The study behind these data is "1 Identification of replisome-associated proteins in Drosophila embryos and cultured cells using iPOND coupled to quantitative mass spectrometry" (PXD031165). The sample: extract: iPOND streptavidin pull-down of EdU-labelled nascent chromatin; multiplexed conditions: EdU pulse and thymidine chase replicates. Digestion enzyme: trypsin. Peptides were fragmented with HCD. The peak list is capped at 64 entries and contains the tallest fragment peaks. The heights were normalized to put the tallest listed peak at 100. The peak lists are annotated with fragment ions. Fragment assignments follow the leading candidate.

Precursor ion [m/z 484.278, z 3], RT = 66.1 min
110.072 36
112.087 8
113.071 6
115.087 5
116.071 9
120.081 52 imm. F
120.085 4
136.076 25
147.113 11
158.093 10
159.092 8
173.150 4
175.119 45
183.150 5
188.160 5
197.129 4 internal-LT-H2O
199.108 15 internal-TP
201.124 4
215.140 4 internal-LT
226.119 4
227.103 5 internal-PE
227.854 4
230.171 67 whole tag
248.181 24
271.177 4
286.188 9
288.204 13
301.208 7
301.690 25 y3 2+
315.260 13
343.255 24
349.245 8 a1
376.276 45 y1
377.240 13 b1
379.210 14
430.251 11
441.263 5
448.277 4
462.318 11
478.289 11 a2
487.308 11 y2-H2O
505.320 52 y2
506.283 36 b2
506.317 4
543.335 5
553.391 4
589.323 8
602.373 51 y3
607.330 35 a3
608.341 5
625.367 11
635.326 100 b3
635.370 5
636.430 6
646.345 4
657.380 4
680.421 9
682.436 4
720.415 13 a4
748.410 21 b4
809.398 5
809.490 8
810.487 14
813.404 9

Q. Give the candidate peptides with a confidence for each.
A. [TMT6plex]-FEELTPEK[TMT6plex]
Confidence: 99%

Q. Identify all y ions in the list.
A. y1, y2 and y3.

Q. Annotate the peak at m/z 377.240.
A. The ion observed at m/z 377.240 is b1. It represents the first residue (F), charge 1+.